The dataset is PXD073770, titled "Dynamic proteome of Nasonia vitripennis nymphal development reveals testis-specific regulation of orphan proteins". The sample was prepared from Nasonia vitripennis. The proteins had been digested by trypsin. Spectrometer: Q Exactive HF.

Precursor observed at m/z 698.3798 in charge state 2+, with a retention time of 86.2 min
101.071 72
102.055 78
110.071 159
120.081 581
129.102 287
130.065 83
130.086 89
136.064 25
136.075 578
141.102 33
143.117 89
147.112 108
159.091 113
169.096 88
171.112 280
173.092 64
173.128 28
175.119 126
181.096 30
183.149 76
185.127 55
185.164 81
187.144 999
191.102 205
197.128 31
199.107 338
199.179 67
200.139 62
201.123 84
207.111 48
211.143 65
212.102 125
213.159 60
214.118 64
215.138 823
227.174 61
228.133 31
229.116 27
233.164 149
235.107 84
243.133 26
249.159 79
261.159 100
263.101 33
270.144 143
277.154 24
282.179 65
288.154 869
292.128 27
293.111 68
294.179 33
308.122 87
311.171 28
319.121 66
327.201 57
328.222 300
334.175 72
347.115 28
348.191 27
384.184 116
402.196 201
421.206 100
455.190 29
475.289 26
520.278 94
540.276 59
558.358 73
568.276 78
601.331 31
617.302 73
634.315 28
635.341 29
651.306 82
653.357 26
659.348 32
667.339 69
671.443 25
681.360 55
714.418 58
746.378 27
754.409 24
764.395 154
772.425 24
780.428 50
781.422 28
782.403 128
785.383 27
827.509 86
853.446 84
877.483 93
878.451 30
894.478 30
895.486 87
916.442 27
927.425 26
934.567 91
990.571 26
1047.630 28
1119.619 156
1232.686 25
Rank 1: TILFSGYIVNPTA
Est. probability: 99%
Modified residues: none; Formula: C66H102N14O19; Monoisotopic mass: 1394.7446 Da; Precursor mass error: +0.3 ppm; Matched intensity: 67%; Protein: Serpin domain-containing protein (A0A7M7H0N4); Protein positions: 390-402
Identified fragments: 120.081: Imm-F, 136.075: Imm-Y, 171.112: int(PT-CO), 173.092: y2-H2O, 181.096: int(PT-H2O), 185.164: int(IV-CO), 187.144: a2, 191.102: y2, 197.128: b2-H2O, 199.107: int(PT), 199.179: int(IL-CO), 207.111: int(FS-CO), 212.102: int(NP), 213.159: int(IV), 214.118: int(VN), 215.138: b2, 227.174: int(IL), 233.164: int(LF-CO), 235.107: int(FS), 249.159: int(YI-CO), 261.159: int(LF), 270.144: y3-H2O, 277.154: int(YI), 288.154: y3, 292.128: int(FSG), 308.122: int(SGY), 311.171: int(VNP), 327.201: int(IVN), 328.222: b3, 334.175: int(GYI), 348.191: int(LFS), 384.184: y4-H2O, 402.196: y4, 421.206: int(SGYI), 455.190: int(FSGY), 475.289: b4, 601.331: b6-H2O, 754.409: a7, 764.395: b7-H2O, 782.403: b7, 877.483: b8-H2O, 895.486: b8